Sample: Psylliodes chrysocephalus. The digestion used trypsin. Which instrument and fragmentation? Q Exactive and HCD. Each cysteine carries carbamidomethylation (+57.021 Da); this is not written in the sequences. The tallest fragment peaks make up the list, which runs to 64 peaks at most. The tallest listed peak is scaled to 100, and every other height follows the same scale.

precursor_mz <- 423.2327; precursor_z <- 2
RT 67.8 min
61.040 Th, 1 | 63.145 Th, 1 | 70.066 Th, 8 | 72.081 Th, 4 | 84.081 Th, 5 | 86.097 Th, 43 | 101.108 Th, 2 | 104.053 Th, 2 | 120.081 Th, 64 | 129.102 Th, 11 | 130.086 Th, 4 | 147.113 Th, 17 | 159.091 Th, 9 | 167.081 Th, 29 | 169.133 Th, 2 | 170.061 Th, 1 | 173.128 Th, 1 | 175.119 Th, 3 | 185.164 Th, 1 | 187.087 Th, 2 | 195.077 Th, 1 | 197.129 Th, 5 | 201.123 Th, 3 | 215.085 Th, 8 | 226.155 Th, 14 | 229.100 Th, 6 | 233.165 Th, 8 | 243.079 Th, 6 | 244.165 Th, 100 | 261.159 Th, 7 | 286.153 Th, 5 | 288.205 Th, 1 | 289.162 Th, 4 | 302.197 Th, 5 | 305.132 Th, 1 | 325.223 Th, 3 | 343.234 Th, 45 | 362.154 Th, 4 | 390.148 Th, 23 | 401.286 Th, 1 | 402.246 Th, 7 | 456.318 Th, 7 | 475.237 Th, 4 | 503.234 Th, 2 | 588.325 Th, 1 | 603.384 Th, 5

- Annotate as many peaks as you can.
  147.113 -> y(1) +K | 244.165 -> y(2) +P | 343.234 -> y(3) +V | 456.318 -> y(4) +L | 603.384 -> y(5) +F | 302.197 -> y(5)(2+) | 243.079 -> b(2) +(pyro)-QM | 390.148 -> b(3) +F | 503.234 -> b(4) +L | 129.102 -> y(1)-18 | 130.086 -> y(1)-17 | 226.155 -> y(2)-18 | 325.223 -> y(3)-18 | 215.085 -> a(2) | 362.154 -> a(3) | 475.237 -> a(4) | 169.133 -> int(VP-28) | 197.129 -> int(VP) | 233.165 -> int(FL-28) | 261.159 -> int(FL) | 70.066 -> imm(P) | 72.081 -> imm(V) | 84.081 -> imm(K-17) | 86.097 -> imm(L/I) | 101.108 -> imm(K) | 104.053 -> imm(M) | 120.081 -> imm(F)

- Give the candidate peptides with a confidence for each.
  (pyro)-QMFLVPK (prob. 99%)

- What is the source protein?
  DUF19 domain-containing protein (PSYICH_LOCUS6243, A0A9P0GD46), residues 274 to 280.

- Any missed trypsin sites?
  There are none.

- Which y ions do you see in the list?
  y1, y2, y3, y4 and y5.

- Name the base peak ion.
  m/z 244.165: y(2), the last 2 residues (PK), charge 1+.